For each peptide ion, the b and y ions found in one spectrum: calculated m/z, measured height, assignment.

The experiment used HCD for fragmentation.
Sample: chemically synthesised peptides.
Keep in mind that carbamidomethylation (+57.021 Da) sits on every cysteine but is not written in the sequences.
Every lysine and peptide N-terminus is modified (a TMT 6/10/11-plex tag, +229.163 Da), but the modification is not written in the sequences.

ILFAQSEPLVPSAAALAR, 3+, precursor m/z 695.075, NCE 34
175.119:50 (y_1)
343.254:50 (b_1)
378.722:160 (y_8++)
428.256:20 (y_9++)
430.277:20 (y_4)
456.338:100 (b_2)
533.324:40 (y_11++)
572.352:40 (y_6)
603.407:210 (b_3)
659.383:100 (y_7)
674.444:230 (b_4)
756.436:999 (y_8)
802.502:190 (b_5)
855.505:130 (y_9)
889.534:80 (b_6)
968.589:40 (y_10)
1018.577:330 (b_7)
1065.641:330 (y_11)
1228.714:60 (b_9)
1327.782:20 (b_10)

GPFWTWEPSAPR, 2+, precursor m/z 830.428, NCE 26
175.119:60 (y_1)
272.172:100 (y_2)
287.192:260 (b_1)
343.209:50 (y_3)
384.244:10 (b_2)
527.294:999 (y_5)
531.313:100 (b_3)
656.336:60 (y_6)
687.336:40 (y_11++)
717.392:150 (b_4)
818.440:130 (b_5)
842.416:100 (y_7)
943.463:150 (y_8)
1004.519:100 (b_6)
1129.542:80 (y_9)
1133.562:719 (b_7)
1317.646:50 (b_9)
1373.664:150 (y_11)
1388.684:120 (b_10)

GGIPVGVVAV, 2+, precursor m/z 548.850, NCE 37
118.086:40 (y_1)
189.123:120 (y_2)
288.192:20 (y_3)
344.213:30 (b_2)
457.297:450 (b_3)
554.350:20 (b_4)
653.418:110 (b_5)
710.440:999 (b_6)
809.508:430 (b_7)
810.508:140 (y_9)
908.577:30 (b_8)

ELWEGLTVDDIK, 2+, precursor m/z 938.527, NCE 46
359.213:999 (b_1)
376.276:240 (y_1)
472.297:460 (b_2)
489.360:250 (y_2)
604.387:80 (y_3)
658.376:150 (b_3)
719.414:30 (y_4)
759.424:50 (y_11++)
787.419:130 (b_4)
818.482:20 (y_5)
844.440:150 (b_5)
919.530:20 (y_6)
957.524:40 (b_6)
1058.572:10 (b_7)